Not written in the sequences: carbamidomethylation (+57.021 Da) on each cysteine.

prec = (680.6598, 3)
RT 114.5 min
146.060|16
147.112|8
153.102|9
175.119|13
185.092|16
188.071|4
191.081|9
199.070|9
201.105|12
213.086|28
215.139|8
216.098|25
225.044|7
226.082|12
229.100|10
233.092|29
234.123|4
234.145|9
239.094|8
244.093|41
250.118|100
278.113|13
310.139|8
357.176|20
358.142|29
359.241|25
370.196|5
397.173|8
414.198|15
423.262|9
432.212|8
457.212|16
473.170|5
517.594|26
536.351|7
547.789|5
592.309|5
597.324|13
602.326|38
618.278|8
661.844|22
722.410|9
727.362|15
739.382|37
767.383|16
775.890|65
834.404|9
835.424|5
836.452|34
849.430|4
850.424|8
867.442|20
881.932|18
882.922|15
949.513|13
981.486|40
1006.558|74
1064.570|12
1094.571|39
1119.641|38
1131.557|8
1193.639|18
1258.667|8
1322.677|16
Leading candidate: NYPDPMEVLNQHGADALR
Confidence: 0.99
Mods: none
Chemical formula: C87H134N26O29S
Calculated mass: 2038.9531 Da
Precursor error: +2.2 ppm
Share of listed intensity explained: 59%
Bonds covered: 12 of 17
From protein: Isoleucine--tRNA ligase (ileS, Q6MKX0)
Residues: 610-627
Order taken from the database: N1-Y2, P3-D4, G13-D15, A16-L17
Peak identities: y1 175.12; int. PD-CO 185.09; int. PM-CO 201.11; int. PD 213.09; int. PM 229.10; int. GAD 244.09; a2 250.12; b2 278.11; int. PDP 310.14; b3-NH3 358.14; y3 359.24; y7^2 370.20; int. PMEV 457.21; b4-NH3 473.17; y10^2 547.79; y11^2 597.32; y6 602.33; y12^2 661.84; y13^2 727.36; y7 739.38; y14-NH3^2 767.38; y14^2 775.89; y8-H2O 849.43; y8-NH3 850.42; y8 867.44; y16^2 881.93; y9 981.49; y10 1094.57; y11 1193.64; y12 1322.68

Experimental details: Whole cell extracts or sucrose-gradient fractions digested with LysC/trypsin (iST PreOmics kit); nano-LC C18 with DMSO/formic acid gradients; data-dependent positive mode on Q Exactive (HCD) or LTQ Orbitrap Velos (CID); MaxQuant label-free quantification. Recorded for this sample: organism: Bdellovibrio bacteriovorus; material: cells; extract: whole cell extract; method: Q Exactive, HCD, 120 min gradient. The digest was prepared with trypsin. Fragmentation was carried out by HCD.